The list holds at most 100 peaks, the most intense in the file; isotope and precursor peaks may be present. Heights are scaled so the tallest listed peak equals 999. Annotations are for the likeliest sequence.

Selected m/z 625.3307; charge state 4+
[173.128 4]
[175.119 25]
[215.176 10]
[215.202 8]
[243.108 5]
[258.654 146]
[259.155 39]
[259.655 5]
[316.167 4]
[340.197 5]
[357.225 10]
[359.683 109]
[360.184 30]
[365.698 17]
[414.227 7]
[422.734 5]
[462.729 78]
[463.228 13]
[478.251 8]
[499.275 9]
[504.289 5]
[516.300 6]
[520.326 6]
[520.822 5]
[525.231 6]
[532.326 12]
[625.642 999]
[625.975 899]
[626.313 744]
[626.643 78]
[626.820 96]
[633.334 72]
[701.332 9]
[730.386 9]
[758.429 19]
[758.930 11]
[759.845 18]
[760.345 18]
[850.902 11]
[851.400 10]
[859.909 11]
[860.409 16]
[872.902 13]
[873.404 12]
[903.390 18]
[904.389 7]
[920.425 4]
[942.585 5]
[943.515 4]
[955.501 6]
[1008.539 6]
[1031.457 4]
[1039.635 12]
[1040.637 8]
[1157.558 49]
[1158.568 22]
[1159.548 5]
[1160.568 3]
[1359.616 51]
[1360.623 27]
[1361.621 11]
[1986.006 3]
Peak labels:
175.119 y1
520.326 y9²⁺
532.326 y4
758.429 y13²⁺
758.930 y13²⁺ isotope
942.585 y8
943.515 y16²⁺
1039.635 y9
1040.637 y9 isotope
Call: LGANQENQQPNHQPPGKKPFLR
Posterior probability: 90%
Molecular formula: C109H172N36O32
Monoisotopic mass: 2497.2938 Da
Backbone bonds with an ion: 6 of 21
Protein: Kinesin-like protein KIF20A (Kif20a, P97329)
Residues the ladder does not order: L1-E6, N7-Q9, P10-Q13, P15-K18, P19-L21
Probably co-isolated: LSRFEPPQSDSDGQRR [z=3] - b3 357.225, b4 504.289, y4 516.300, b5 633.334, b6 730.386, b8 955.501, b10 1157.558, b12 1359.616

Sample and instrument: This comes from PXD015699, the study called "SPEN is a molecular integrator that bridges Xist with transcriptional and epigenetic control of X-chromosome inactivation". Organism(s): Mus musculus. Experimental condition: material: nuclear extract; extract: GFP-trap immunoprecipitate. Protein digestion was performed with trypsin. Fragment spectra were generated by HCD and measured on Q Exactive HF-X.